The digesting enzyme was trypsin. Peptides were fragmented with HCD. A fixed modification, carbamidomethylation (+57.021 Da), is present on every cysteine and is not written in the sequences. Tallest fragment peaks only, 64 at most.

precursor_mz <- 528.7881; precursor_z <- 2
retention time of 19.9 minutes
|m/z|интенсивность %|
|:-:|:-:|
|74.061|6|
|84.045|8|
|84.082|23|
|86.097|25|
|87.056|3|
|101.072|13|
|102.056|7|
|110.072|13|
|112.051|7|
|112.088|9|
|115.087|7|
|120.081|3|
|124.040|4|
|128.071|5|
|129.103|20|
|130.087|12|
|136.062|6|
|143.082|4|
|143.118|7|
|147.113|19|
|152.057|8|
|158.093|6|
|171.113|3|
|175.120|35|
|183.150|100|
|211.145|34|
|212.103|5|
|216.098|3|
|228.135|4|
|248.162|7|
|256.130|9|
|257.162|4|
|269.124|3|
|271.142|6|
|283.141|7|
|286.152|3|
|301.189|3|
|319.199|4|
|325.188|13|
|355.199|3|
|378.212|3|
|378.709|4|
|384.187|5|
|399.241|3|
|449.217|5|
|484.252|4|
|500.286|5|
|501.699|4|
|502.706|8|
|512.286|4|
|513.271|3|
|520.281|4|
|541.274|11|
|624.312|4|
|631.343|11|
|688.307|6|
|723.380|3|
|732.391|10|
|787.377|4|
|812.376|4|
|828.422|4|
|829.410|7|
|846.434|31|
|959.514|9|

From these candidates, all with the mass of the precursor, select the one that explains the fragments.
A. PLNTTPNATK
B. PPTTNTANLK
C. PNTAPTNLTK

Chosen: A (PLNTTPNATK).

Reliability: 99%
Peak assignments:
imm. T 74.061
imm. K-NH3 84.082
imm. L/I 86.097
imm. N 87.056
y1-H2O 129.103
y1-NH3 130.087
y1 147.113
a2 183.150
b2 211.145
int. PN 212.103
int. NT 216.098
int. LN 228.135
y2 248.162
int. PNA 283.141
y3-H2O 301.189
y3 319.199
b3 325.188
int. TPNA 384.187
y5-H2O 512.286
y5-NH3 513.271
precursor-NH3(2+) 520.281
y6 631.343
y7 732.391
y8-H2O 828.422
y8-NH3 829.410
y8 846.434
y9 959.514